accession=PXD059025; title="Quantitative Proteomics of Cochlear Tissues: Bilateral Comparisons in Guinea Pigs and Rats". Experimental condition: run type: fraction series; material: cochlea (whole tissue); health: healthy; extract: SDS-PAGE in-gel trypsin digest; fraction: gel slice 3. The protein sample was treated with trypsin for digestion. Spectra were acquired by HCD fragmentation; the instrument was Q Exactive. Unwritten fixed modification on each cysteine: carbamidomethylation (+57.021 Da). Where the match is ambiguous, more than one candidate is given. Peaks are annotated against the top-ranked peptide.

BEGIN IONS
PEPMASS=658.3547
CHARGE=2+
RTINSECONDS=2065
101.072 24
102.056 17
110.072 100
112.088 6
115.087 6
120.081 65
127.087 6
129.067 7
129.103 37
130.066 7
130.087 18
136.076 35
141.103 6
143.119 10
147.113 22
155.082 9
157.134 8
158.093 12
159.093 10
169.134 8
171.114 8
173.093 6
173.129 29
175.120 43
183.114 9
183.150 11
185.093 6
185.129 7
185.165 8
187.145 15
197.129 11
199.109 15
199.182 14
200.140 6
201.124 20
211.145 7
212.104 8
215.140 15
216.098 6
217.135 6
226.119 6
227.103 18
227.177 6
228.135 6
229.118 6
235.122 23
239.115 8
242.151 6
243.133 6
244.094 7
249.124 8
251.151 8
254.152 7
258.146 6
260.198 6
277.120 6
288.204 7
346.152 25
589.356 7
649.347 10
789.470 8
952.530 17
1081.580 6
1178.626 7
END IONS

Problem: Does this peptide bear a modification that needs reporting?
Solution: None to report.

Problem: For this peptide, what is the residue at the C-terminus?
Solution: Arginine, R.

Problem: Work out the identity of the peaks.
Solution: 175.120 -> y1 +R, 288.204 -> y2 +L, 589.356 -> y5 +GML, 789.470 -> y7 +SI, 952.530 -> y8 +Y, 1081.580 -> y9 +E, 1178.626 -> y10 +P, 235.122 -> b2 +HP, 158.093 -> y1-NH3, 346.152 -> b3-H2O, 649.347 -> p-H2O++, 258.146 -> int(SIG), 102.056 -> imm(E), 110.072 -> imm(H), 112.088 -> imm(R-NH3), 136.076 -> imm(Y)

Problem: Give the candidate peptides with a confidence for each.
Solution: HPEYSIGMLLR (99%)

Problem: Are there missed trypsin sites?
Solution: No.

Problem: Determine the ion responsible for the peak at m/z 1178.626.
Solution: The peak at m/z 1178.626 is assigned to y10, which represents the last 10 residues (PEYSIGMLLR), charge 1+.

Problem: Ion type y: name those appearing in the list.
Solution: y1, y2, y5, y7, y8, y9 and y10.

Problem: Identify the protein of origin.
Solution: Albumin (ALB, Q6WDN9, Cavia porcellus), residues 362 to 372.